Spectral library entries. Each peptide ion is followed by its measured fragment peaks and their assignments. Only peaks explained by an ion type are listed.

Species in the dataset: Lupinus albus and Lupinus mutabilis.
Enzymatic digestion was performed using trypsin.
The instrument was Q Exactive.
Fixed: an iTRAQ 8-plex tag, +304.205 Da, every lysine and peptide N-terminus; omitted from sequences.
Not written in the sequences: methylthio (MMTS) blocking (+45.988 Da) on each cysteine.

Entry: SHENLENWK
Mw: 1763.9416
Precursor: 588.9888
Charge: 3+
mz: [159.092, 265.156, 305.212, 329.678, 386.699, 392.243, 443.237, 451.318, 507.761, 529.306, 564.782, 583.311, 637.398, 751.439, 772.382, 880.484, 1014.517]
h: [32, 20, 32, 36, 100, 19, 21, 87, 18, 15, 9, 17, 20, 19, 11, 10, 9]
label: ["immonium W", "b2^2", "whole tag", "b3^2", "b4^2", "b1", "b5^2", "y1", "b6^2", "b2", "b7^2", "prec-NH3^3", "y2", "y3", "b4", "y4", "b6"]
Confidence: 99%

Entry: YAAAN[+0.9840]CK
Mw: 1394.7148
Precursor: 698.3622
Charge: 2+
mz: [305.211, 440.280, 451.318, 468.275, 539.312, 600.315, 610.349, 681.386, 715.341, 786.375, 796.412, 928.454]
h: [42, 32, 33, 91, 49, 100, 50, 37, 39, 20, 52, 36]
label: ["whole tag", "a1", "y1", "b1", "b2", "y2", "b3", "b4", "y3", "y4", "b5", "y6"]
Confidence: 99%

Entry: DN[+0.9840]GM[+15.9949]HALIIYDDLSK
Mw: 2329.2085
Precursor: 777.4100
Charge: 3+
mz: [136.078, 305.213, 420.241, 438.696, 451.318, 474.214, 530.756, 535.267, 538.351, 587.298, 592.288, 643.840, 651.428, 739.323, 766.461, 840.400, 881.492, 1044.557, 1157.633, 1270.718]
h: [16, 11, 13, 57, 34, 100, 90, 11, 23, 37, 7, 8, 16, 17, 13, 7, 20, 37, 22, 10]
label: ["immonium Y", "whole tag", "b1", "b5^2", "y1", "b6^2", "b7^2", "b2", "y2", "b8^2", "b3", "b9^2", "y3", "b4", "y4", "b12^2", "y5", "y6", "y7", "y8"]
Confidence: 99%

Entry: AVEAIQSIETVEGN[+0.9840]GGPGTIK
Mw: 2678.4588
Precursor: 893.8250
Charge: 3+
mz: [305.212, 376.248, 401.752, 410.267, 451.317, 475.316, 564.401, 604.358, 675.396, 788.480, 802.497, 819.523, 876.544, 916.535, 933.564, 985.555, 1003.567, 1048.593, 1105.613, 1116.652, 1216.644, 1234.656, 1245.693, 1328.727, 1346.742]
h: [16, 35, 20, 31, 100, 16, 42, 24, 54, 56, 35, 65, 33, 36, 48, 35, 33, 26, 73, 18, 19, 48, 33, 28, 12]
label: ["whole tag", "b1", "y5-NH3^2", "y5^2", "y1", "b2", "y2", "b3", "b4", "b5", "y5-NH3", "y5", "y6", "b6", "y7", "b7-H2O", "b7", "y8", "y9", "b8", "y10-H2O", "y10", "b9", "b10-H2O", "b10"]
Confidence: 99%

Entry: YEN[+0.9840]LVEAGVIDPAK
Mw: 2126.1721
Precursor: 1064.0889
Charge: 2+
mz: [136.078, 305.211, 440.276, 451.317, 468.275, 597.319, 619.408, 712.344, 924.492, 1053.536, 1124.564, 1181.588, 1393.725, 1508.779]
h: [11, 24, 7, 49, 25, 21, 100, 44, 13, 14, 8, 12, 7, 35]
label: ["immonium Y", "whole tag", "a1", "y1", "b1", "b2", "y3", "b3", "b5", "b6", "b7", "b8", "b10", "b11"]
Confidence: 99%